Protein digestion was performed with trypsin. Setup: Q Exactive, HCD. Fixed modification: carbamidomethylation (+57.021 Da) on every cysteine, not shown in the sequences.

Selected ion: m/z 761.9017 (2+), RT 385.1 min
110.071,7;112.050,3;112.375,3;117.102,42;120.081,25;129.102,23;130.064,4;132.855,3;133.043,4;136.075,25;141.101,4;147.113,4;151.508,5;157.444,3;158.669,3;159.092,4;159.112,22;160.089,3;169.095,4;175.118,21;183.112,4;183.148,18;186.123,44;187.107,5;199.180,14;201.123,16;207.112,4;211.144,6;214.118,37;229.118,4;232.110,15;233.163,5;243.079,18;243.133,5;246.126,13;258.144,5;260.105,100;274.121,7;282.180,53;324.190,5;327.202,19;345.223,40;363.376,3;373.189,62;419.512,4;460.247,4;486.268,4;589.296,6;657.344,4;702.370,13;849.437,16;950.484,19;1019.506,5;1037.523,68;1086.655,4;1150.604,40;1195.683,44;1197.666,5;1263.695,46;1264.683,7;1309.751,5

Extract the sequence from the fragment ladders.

At charge 2+, a precursor m/z of 761.9017 gives a neutral mass of 1521.789 Da.

y series from the C-terminal end, starting value H2O + H+ (19.018):
y1 175.118: +156.100 = R
y3 345.223: +170.105 = tentatively A + V, or G + L/I, order unknown
y4 460.247: +115.024 = D
y5 589.296: +129.049 = E
y6 702.370: +113.074 = L/I
y7 849.437: +147.067 = F
y8 950.484: +101.047 = T
y9 1037.523: +87.039 = S
y10 1150.604: +113.081 = L/I
y11 1263.695: +113.091 = L/I
Beyond the last y ion, up to the whole peptide (MH+): 259.10 = tentatively C(+57.02) + V, or M + Q, order unknown

Series: b; read from: N-terminus; start: a proton (1.007):
b2 260.105: +259.098 = tentatively C(+57.02) + V, or M + Q, order unknown
b3 373.189: +113.084 = L/I
b4 486.268: +113.079 = L/I

The steps fix [259.098]LLSTFLED[170.105]R, where a mass stands for residues that they leave open. L is written for L/I.

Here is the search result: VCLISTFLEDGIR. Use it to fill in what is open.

VC(+57.02) accounts for the 259.098 gap (calc. 259.099).
GI accounts for the 170.105 gap (calc. 170.106).
The peptide's calculated mass is 1521.786 Da.

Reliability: secure
Fragment assignments: {"260.105": "b2", "1037.523": "y9", "373.189": "b3", "1263.695": "y11", "345.223": "y3", "1150.604": "y10", "120.081": "immonium F", "175.118": "y1", "950.484": "y8", "201.123": "int(IS)", "849.437": "y7", "232.110": "a2", "246.126": "int(CL-28)", "702.370": "y6", "274.121": "int(CL)", "589.296": "y5", "1019.506": "y9-18", "243.133": "int(LE)", "183.112": "int(IS-18)", "486.268": "b4", "460.247": "y4", "133.043": "immonium C(cam)"}